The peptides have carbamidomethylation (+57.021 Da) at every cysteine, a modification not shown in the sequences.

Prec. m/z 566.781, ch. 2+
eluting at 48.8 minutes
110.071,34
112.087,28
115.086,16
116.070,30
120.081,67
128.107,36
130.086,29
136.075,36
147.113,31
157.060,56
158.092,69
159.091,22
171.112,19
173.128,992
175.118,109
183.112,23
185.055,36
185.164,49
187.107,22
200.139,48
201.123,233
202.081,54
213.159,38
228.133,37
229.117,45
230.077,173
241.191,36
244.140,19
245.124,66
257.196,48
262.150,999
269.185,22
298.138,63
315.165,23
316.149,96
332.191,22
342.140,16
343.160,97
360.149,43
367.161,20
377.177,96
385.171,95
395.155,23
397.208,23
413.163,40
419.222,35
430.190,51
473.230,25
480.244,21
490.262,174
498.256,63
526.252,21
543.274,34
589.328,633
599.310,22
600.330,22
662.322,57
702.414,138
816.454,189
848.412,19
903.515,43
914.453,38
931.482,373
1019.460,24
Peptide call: IGNWGWSGGAK (prob. 90%)
Mods: none
Formula: C52H73N15O14
Theoretical neutral mass: 1131.5461 Da
Explained intensity: 9%
Bonds covered: 6 of 10
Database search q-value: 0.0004
Protein: Flavodoxin-like domain-containing protein (HMPREF9195_01454, A0AA87NLP7)
Residues: 350-360
Peak assignments:
147.11: y1 +K
332.19: y4 +GGA
419.22: y5 +S
662.32: y7 +GW
1019.46: y10 +GNW
171.11: b2 +IG
130.09: y1-NH3
200.14: y2-H2O
201.12: y2-NH3
315.17: y4-NH3
159.09: immonium W
Another precursor seems to contribute: SLDNIVIDSR (2+), giving y1 175.12, y2 262.15, b3 316.15, y3 377.18, b4 430.19, y4 490.26, b5 543.27, y5 589.33, y6 702.41, y7 816.45, y8 931.48

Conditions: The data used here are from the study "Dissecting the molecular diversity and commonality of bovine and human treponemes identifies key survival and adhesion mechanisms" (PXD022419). Digestion: trypsin. Spectra from Q Exactive.